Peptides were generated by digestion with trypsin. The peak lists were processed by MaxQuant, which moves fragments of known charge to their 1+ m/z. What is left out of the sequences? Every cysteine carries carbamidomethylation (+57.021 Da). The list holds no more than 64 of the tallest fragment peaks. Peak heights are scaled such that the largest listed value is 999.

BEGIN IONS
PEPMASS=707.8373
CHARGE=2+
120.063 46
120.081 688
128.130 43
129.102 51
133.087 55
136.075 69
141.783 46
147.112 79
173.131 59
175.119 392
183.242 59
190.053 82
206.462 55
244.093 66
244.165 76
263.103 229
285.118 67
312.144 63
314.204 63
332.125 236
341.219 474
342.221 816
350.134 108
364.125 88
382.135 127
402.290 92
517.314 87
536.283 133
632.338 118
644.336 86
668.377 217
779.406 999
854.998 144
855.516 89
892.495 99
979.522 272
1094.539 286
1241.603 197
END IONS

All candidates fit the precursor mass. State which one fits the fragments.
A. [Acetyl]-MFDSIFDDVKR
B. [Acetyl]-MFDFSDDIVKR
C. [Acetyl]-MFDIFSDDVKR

[Acetyl]-MFDSIFDDVKR, choice A.

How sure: 0.99
Peak labels:
ion	m/z
y6+	779.406
immonium F	120.081
y1+	175.119
y9+	1094.539
y8+	979.522
int FDS-H2O	332.125
int FD	263.103
y10+	1241.603
y5+	632.338
int FDS	350.134
y7+	892.495
y3+	402.290
y4+	517.314